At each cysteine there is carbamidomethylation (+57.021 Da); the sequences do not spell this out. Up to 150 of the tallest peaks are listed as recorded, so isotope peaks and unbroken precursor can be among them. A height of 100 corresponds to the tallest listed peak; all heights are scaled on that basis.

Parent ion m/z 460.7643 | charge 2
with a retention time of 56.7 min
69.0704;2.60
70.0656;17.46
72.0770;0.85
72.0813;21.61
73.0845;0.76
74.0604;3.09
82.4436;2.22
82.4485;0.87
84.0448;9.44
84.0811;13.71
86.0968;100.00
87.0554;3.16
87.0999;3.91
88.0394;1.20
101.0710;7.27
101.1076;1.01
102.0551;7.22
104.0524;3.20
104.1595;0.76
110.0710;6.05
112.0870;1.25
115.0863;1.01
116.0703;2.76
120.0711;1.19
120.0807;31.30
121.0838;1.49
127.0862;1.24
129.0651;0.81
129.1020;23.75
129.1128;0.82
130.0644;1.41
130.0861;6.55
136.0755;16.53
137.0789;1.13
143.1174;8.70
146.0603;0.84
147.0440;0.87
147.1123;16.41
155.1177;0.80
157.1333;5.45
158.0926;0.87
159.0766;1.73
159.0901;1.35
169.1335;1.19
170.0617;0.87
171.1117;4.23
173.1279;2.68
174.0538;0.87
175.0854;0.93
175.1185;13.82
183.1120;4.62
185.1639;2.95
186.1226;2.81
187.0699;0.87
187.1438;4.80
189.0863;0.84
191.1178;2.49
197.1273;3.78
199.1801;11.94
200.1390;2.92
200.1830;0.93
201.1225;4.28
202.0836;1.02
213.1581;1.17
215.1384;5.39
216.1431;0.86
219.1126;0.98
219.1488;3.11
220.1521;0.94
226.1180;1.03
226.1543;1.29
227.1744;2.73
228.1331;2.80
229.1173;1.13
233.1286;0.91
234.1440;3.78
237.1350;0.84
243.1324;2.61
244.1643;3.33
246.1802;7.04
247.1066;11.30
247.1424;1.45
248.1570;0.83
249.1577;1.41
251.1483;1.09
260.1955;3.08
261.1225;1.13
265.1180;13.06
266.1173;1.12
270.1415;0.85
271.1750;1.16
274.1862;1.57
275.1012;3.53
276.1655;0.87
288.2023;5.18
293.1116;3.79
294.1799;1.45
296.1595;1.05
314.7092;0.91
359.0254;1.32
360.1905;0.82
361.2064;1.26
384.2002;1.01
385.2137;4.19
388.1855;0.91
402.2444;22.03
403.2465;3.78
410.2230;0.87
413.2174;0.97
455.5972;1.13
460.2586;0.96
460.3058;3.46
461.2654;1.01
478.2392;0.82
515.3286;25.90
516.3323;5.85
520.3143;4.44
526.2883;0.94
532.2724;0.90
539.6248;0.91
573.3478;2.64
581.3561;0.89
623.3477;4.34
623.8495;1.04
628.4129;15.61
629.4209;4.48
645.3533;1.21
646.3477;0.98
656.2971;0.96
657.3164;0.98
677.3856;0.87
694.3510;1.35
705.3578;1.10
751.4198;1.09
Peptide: EYLINIR 98%
Mass error: +1.4 ppm; Matched intensity: 46%; From protein: Uncharacterized protein (100115223, A0A7M7TC53)
Identified fragments: y1 at 175.1185, y2 at 288.2023, y3 at 402.2444, y4 at 515.3286, y5 at 628.4129, y5^2 at 314.7092, b2 at 293.1116, y1-NH3 at 158.0926, y2-NH3 at 271.1750, b2-H2O at 275.1012, b3-H2O at 388.1855, a1 at 102.0551, a2 at 265.1180, int LI-CO at 199.1801, int IN-CO at 200.1390, int LI at 227.1744, int IN at 228.1331, imm(E-H2O) at 84.0448, imm(L/I) at 86.0968, imm(N) at 87.0554, imm(R-NH3) at 112.0870, imm(R) at 129.1128, imm(Y) at 136.0755, imm(L/I) iso1 at 87.0999, imm(Y) iso1 at 137.0789, int LI-CO iso1 at 200.1830, y3 iso1 at 403.2465, y4 iso1 at 516.3323, y5 iso1 at 629.4209

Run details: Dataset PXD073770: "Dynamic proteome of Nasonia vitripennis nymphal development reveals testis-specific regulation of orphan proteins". Sample species: Nasonia vitripennis. Cleavage enzyme: trypsin. The instrument in this experiment was Q Exactive HF.